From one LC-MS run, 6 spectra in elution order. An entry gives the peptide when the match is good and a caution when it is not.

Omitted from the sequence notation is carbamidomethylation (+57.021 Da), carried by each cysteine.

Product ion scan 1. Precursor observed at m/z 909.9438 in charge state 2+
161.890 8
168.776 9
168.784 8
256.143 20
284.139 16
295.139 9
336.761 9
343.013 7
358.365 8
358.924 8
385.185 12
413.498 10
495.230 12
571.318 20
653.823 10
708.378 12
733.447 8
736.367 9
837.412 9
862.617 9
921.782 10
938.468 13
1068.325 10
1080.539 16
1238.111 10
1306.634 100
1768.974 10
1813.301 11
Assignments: 256.143: int(PW-CO) | 284.139: int(PW) | 385.185: int(PWT) | 495.230: b5-H2O | 571.318: y5 | 653.823: y12^2 | 708.378: y6 | 837.412: y7 | 938.468: y8 | 1080.539: y10 | 1306.634: y12
Possible sequences:
1. AGPWTPEAATEHPEAVR (good, 90%)
Mods: none
Chemical formula: C80H119N23O26
Error: +1.9 ppm
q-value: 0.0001
Protein: Betaine homocysteine methyltransferase 6 (BHMT6, A0A0A6YZ07)
Protein positions: 36-52

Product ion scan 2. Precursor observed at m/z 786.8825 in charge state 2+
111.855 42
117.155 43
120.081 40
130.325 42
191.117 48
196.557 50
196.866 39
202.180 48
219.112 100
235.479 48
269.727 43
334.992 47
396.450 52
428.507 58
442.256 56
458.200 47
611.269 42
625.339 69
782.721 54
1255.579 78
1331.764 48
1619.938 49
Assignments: 120.081: F immonium | 191.117: a2 | 219.112: b2 | 625.339: y5 | 1255.579: y10
Possible sequences:
1. AFVDNCLQLHAER (good, 90%)
Mods: only the fixed ones
Chemical formula: C67H105N21O21S
Error: -0.6 ppm
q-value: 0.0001
Protein: Long-chain specific acyl-CoA dehydrogenase, mitochondrial (ACADL, A0A671WYB1)
Protein positions: 348-360

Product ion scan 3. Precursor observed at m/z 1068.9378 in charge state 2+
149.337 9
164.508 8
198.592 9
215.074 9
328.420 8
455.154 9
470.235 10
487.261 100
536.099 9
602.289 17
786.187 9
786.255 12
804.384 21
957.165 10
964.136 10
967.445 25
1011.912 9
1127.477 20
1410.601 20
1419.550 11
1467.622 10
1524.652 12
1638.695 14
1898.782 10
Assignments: 470.235: y4-NH3 | 487.261: y4 | 602.289: y5 | 804.384: y7 | 967.445: y8 | 1011.912: y18^2 | 1127.477: y9 | 1410.601: y11 | 1467.622: y12 | 1524.652: y13 | 1638.695: y14
Possible sequences:
1. NPDGDNGGPWCYTTDPNTR (firm, 99%)
Mods: only the fixed ones
Chemical formula: C88H125N27O34S
Error: +0.4 ppm
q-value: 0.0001
Protein: Plasminogen (PLG, A0A671V3J7)
Protein positions: 157-175

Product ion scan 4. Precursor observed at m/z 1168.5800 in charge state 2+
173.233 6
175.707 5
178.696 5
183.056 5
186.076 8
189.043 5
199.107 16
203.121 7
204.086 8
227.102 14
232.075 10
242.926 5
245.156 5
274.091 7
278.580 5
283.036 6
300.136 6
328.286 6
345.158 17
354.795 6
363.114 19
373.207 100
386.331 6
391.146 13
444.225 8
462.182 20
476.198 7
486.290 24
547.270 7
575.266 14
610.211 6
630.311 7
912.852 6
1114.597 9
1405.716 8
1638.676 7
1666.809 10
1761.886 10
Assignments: 199.107: int(PE-CO) | 203.121: a2 | 227.102: int(PE) | 232.075: int(CA) | 345.158: int(CAI) | 363.114: int(MCA) | 373.207: y3 | 391.146: b3 | 462.182: b4 | 476.198: int(MCAI) | 486.290: y4 | 547.270: a5 | 575.266: b5 | 1114.597: y10 | 1405.716: y12 | 1761.886: y15
Possible sequences:
1. VMCAILENYQTEEGIVIPEK (good, 90%)
Mods: only the fixed ones
Chemical formula: C102H166N24O34S2
Error: +0.6 ppm
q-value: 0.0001
Protein: Serine--tRNA ligase, cytoplasmic (SARS1, A0A671UBC4)
Protein positions: 478-497

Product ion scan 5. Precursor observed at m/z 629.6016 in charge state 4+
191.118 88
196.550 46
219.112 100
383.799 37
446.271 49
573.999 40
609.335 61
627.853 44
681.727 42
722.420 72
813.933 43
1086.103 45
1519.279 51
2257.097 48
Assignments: 191.118: a2 | 219.112: b2 | 446.271: y4 | 609.335: y5 | 627.853: y11^2 | 722.420: y6
Possible sequences:
1. FALPSPEHVLGLPIGQHIYLSAR (tentative, 60%)

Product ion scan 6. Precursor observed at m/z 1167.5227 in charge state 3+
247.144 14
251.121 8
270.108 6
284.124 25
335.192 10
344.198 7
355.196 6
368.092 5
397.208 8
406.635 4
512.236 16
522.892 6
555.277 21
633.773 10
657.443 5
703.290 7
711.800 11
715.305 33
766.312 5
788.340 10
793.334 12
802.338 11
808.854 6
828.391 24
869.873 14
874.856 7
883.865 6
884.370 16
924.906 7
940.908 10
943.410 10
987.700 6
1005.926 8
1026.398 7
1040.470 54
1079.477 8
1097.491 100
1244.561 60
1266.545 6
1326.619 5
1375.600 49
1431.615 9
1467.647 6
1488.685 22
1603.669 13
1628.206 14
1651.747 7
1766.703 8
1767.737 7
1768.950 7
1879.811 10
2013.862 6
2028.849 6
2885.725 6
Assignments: 247.144: b2 | 270.108: int(GPD) | 284.124: int(PAD) | 335.192: y3 | 344.198: b3 | 397.208: int(PADL) | 512.236: int(PADLD) | 555.277: y5 | 715.305: y6 | 828.391: y7 | 943.410: y8 | 1040.470: y9 | 1079.477: y10-H2O | 1097.491: y10 | 1244.561: y11 | 1326.619: b12 | 1375.600: y12 | 1488.685: y13 | 1651.747: y14
Possible sequences:
1. VFPADLDQTAMHGESSYYIMFGPDICGYSTK (good, 90%)
Mods: only the fixed ones
Chemical formula: C156H226N36O50S3
Error: +1.5 ppm
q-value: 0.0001

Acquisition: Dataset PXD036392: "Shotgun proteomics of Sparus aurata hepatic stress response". The sample analysed here came from Sparus aurata. Recorded for this sample: material: liver; trial: net handling; time: 45 days. Proteolytic enzyme: trypsin. Source instrument: Q Exactive.